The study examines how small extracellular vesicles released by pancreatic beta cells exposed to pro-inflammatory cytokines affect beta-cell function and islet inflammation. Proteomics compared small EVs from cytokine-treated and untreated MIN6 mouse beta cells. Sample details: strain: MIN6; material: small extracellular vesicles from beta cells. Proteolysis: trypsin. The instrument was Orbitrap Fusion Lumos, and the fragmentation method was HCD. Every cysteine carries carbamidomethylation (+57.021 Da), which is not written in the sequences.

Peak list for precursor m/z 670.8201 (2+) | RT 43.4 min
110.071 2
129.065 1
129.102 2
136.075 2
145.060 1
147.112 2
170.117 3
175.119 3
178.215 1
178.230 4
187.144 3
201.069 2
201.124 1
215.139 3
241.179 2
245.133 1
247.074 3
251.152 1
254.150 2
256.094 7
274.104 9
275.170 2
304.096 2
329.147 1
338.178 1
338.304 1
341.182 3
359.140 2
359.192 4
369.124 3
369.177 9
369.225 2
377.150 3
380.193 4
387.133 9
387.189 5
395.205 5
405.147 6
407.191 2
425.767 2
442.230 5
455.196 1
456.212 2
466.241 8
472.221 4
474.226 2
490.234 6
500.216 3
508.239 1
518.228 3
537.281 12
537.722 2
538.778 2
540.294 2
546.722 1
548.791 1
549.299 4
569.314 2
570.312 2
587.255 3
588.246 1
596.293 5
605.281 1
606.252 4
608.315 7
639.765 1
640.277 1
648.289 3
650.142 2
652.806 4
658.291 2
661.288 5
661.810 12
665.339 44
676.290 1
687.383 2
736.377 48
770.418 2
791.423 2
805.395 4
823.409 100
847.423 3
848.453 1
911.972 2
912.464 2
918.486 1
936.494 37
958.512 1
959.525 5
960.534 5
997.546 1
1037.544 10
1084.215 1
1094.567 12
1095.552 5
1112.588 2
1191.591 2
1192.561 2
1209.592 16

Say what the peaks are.
y1 (175.119), y2 (338.178), y3 (395.205), y4 (466.241), y5 (537.281), y6 (608.315), y7 (665.339), y8 (736.377), y9 (823.409), y10 (936.494), y11 (1037.544), y12 (1094.567), y13 (1209.592), b2 (247.074), b3 (304.096), b4 (405.147), b5 (518.228), b7 (676.290), y9-H2O (805.395), y10-H2O (918.486), y12-H2O^2 (538.778), y13-H2O (1191.591), y13-NH3 (1192.561), y13-H2O^2 (596.293), b4-H2O (387.133), b5-H2O (500.216), b6-H2O (587.255), b7-H2O (658.291), a4 (377.150), a5 (490.234), p-H2O^2 (661.810), int. AG (129.065), int. TL-CO (187.144), int. LS (201.124), int. TL (215.139), int. N(deam)GT-H2O (256.094), int. N(deam)GT (274.104), int. GTLS (359.192), int. N(deam)GTL (387.189), Y immonium (136.075)

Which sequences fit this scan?
#1 MN(deam)GTLSAGAAAGYR, 0.99